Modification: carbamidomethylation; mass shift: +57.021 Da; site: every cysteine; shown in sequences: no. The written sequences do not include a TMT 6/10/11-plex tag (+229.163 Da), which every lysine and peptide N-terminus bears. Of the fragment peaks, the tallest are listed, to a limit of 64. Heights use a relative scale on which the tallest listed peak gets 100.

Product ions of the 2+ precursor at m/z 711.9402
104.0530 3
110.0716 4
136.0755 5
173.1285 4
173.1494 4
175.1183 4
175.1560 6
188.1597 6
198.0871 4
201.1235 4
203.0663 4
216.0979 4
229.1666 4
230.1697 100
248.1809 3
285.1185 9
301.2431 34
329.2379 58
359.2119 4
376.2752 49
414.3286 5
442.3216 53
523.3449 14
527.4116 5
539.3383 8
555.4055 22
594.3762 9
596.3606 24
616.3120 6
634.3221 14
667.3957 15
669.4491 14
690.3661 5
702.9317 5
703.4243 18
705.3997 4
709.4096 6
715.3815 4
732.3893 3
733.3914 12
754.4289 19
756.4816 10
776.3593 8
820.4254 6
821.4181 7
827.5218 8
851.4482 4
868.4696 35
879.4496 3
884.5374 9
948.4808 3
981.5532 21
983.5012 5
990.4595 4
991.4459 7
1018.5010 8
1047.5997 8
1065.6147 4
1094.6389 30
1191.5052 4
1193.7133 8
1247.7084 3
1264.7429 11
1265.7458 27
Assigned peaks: {"immonium Y": 136.0755, "SAG-H2O internal": 198.0871, "SAG internal": 216.0979, "tag ion": 230.1697, "a1": 301.2431, "b1": 329.2379, "y1": 376.2752, "a2": 414.3286, "b2": 442.3216, "a3": 527.4116, "y2": 539.3383, "b3": 555.4055, "y3": 596.3606, "y4": 667.3957, "b4": 669.4491, "precursor-H2O^2+": 702.9317, "precursor-NH3^2+": 703.4243, "y5": 754.4289, "b5": 756.4816, "b6": 827.5218, "y6-NH3": 851.4482, "y6": 868.4696, "b7": 884.5374, "y7": 981.5532, "b8": 1047.5997, "y8": 1094.6389}
Match: VLINSAGYK
ID confidence: firm
Modified residues: only the fixed ones; Theoretical neutral mass: 1421.8648 Da; Mass error: +0.7 ppm; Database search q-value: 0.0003; Precursor neutral mass: 1421.866 Da

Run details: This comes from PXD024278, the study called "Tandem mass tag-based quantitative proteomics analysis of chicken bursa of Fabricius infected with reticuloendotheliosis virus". Organism: Gallus gallus. Sample details: strain: specific-pathogen-free chicken; material: bursa of Fabricius; fraction: 5. Peptides were generated by digestion with trypsin. Run on Q Exactive Plus, fragmented with HCD.